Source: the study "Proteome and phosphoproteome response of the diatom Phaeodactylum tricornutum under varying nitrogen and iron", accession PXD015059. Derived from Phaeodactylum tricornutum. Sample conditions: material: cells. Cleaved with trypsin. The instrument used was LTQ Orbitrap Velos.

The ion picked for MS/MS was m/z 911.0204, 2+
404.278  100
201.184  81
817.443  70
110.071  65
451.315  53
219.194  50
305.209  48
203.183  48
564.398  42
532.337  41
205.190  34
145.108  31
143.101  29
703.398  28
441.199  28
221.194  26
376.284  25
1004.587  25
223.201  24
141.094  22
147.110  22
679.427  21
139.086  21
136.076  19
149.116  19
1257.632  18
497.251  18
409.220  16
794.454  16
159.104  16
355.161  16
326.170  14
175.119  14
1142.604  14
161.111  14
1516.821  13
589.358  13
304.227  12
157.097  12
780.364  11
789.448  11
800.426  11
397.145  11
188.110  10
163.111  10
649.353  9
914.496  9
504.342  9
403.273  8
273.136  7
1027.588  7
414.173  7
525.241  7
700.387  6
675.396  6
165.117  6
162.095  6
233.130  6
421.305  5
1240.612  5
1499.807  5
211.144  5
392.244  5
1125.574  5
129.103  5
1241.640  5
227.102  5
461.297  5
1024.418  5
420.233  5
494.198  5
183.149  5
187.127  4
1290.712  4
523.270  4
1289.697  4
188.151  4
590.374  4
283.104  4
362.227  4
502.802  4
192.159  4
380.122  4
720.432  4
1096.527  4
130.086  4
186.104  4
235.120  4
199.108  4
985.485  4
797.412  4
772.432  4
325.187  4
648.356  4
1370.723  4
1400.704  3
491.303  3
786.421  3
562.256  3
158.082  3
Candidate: [+304.2054]-VQGNNPLDDLK[+304.2054] [almost certain, 99%]
Chemical formula: C65[13C]14H133N21[15N]2O25
Monoisotopic mass: 1820.0253 Da
Error: +0.5 ppm
Share of listed intensity explained: 42%
Bond coverage: 10 of 10
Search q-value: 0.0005
Protein: Geranylgeranyl diphosphate reductase, chloroplastic (PTTT1_LOCUS1495, A0A8J9T4A5)
Protein positions: 320-330
Precursor neutral mass: 1820.026 Da
Annotated peaks: 404.278 (b1) | 817.443 (b5) | 451.315 (y1) | 305.209 (tag ion) | 564.398 (y2) | 532.337 (b2) | 703.398 (b4) | 441.199 (internal PLDD) | 376.284 (a1) | 1004.587 (y6) | 679.427 (y3) | 1257.632 (b9) | 794.454 (y4) | 326.170 (internal PLD) | 1142.604 (b8) | 589.358 (b3) | 789.448 (a5) | 800.426 (b5-NH3) | 914.496 (b6) | 504.342 (a2) | 1027.588 (b7) | 414.173 (internal QGNN) | 1240.612 (b9-NH3) | 1125.574 (b8-NH3) | 1289.697 (y9) | 502.802 (y6^2) | 325.187 (internal NPL) | 1370.723 (b10)